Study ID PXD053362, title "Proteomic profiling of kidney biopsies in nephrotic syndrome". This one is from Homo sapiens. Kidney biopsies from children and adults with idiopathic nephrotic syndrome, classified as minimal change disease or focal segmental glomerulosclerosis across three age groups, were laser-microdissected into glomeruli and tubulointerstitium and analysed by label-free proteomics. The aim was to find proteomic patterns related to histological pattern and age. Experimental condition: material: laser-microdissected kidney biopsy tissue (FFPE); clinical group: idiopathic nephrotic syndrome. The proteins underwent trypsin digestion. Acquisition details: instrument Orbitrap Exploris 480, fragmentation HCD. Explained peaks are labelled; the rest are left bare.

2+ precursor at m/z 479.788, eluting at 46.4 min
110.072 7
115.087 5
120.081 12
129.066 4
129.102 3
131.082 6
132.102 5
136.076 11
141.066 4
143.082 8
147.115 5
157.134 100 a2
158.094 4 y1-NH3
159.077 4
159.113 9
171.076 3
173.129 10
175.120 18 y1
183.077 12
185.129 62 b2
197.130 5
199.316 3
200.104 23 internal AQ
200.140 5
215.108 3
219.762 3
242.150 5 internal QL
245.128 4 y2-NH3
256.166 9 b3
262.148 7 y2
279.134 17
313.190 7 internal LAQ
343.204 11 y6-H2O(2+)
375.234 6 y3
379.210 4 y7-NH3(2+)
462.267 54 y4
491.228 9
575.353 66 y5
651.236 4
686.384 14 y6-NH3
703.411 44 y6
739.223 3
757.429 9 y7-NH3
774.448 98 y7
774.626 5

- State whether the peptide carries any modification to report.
  No reportable modification.

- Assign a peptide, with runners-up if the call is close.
  ALAQLSLSR
Estimated confidence: high

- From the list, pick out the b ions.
  b2 and b3.

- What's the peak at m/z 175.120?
  Ion: y1. m/z: 175.120. Corresponds to the last residue (R), charge 1+.